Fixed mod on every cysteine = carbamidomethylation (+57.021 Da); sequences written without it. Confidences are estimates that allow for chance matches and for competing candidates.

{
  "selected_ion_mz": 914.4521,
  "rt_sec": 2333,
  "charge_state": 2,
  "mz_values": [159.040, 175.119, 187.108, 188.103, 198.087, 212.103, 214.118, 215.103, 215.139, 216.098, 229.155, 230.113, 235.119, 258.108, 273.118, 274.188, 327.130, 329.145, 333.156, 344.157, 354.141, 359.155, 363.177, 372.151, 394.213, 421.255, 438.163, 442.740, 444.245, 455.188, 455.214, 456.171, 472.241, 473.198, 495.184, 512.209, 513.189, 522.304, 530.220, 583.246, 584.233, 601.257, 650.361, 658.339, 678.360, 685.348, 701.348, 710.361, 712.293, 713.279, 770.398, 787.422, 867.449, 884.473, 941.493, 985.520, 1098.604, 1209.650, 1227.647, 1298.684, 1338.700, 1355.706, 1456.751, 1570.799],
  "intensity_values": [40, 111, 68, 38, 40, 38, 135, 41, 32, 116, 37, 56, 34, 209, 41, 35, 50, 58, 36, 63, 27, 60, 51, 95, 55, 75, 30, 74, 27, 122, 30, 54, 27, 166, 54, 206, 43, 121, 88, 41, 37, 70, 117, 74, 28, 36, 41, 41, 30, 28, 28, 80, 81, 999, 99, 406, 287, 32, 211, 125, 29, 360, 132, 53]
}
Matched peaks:
175.119 → y1
274.188 → y2
421.255 → y3
522.304 → y4
650.361 → y5
787.422 → y6
884.473 → y7
985.520 → y8
1098.604 → y9
1227.647 → y10
1298.684 → y11
1355.706 → y12
678.360 → y12++
1456.751 → y13
1570.799 → y14
159.040 → b1
258.108 → b2
372.151 → b3
473.198 → b4
530.220 → b5
601.257 → b6
770.398 → y6-NH3
867.449 → y7-NH3
354.141 → b3-H2O
455.188 → b4-H2O
456.171 → b4-NH3
512.209 → b5-H2O
513.189 → b5-NH3
583.246 → b6-H2O
584.233 → b6-NH3
712.293 → b7-H2O
713.279 → b7-NH3
230.113 → a2
344.157 → a3
188.103 → internal NT-CO
198.087 → internal NT-H2O
214.118 → internal VN
215.139 → internal LT
216.098 → internal NT
235.119 → internal PH
273.118 → internal NTG
359.155 → internal TGAE
363.177 → internal PHQ
710.361 → internal PHQTFV
Best match: [Carbamyl]-DVNTGAELTPHQTFVR - confident
Modified residues: carbamylation on the N-terminus; Molecular formula: C78H122N24O27; Precursor mass error: -0.8 ppm; Backbone bonds with an ion: 15 of 15; Protein: Dolichyl-diphosphooligosaccharide--protein glycosyltransferase subunit 2 (RPN2, P04844); Location: 422-437

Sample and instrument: The sample was prepared from Homo sapiens. Experimental condition: clinical group: histologically normal; time: adult; material: monocytes; extract: basic reversed-phase peptide fractionation; method: basic reversed-phase fractionation, LTQ Orbitrap Elite; fraction: 03. Fragmentation mode: HCD.